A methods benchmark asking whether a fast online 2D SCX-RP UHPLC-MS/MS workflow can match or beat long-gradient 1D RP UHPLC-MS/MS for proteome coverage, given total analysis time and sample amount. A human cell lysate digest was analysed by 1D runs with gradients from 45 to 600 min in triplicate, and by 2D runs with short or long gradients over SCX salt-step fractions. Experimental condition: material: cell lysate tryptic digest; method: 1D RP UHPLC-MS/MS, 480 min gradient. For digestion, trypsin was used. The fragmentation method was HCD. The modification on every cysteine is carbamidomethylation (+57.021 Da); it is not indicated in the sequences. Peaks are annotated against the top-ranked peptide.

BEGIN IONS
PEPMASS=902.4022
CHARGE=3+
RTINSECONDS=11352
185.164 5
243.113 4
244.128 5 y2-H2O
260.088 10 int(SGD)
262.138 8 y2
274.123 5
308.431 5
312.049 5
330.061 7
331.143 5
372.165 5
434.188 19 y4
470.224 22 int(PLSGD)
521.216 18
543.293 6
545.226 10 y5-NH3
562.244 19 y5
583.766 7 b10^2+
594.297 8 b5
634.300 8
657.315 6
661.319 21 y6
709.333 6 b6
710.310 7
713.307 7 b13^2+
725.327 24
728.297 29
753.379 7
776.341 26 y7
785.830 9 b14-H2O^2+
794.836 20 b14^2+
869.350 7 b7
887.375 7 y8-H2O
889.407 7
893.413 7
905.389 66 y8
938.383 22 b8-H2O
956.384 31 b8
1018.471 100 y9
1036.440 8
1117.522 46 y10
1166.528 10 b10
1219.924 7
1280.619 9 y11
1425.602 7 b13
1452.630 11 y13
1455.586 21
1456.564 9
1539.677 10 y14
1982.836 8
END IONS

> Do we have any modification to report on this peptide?
No modification to report.

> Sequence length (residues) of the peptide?
It has 24 residues.

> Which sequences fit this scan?
TVQHQDCSPLSGDYVIEDVQGDDK
ID confidence: 99%
Other candidates: nothing close